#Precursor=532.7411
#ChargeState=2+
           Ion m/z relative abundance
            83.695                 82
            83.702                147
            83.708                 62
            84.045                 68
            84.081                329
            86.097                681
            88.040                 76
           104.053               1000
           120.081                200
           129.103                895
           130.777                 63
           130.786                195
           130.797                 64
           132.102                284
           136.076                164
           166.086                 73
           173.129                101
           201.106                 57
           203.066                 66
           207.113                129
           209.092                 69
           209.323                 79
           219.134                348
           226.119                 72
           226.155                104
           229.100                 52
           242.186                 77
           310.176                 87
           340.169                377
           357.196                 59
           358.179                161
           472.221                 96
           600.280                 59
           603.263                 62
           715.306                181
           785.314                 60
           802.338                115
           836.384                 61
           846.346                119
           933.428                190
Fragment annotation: {"84.045": "Imm-Q-NH3", "84.081": "Imm-K-NH3", "86.097": "Imm-L/I", "88.040": "Imm-D", "104.053": "Imm-M", "132.102": "y1", "201.106": "a2", "203.066": "DS internal", "219.134": "y2", "226.155": "PK internal", "229.100": "b2", "340.169": "b3-NH3", "357.196": "b3", "472.221": "PKMD internal", "600.280": "PKMDQ internal", "603.263": "b5", "715.306": "PKMDQD internal", "836.384": "y7", "846.346": "b7", "933.428": "y8"}
Best match: MPKMDQDSL [very strong]
Modified residues: none | Theoretical neutral mass: 1063.4678 Da | Intensity explained: 60% | Backbone bonds with an ion: 6 of 8 | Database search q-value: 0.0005 | Protein's organism: Homo sapiens | Precursor neutral mass: 1063.468 Da | Order not fixed by the main ion series: M4-D5, Q6-D7

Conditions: The specimen is from Homo sapiens. Conditions of this sample: material: leukemic blasts; clinical group: acute myeloid leukemia; extract: MHC class I peptides. There was no protease digestion in this experiment. Acquisition was done on Q Exactive HF.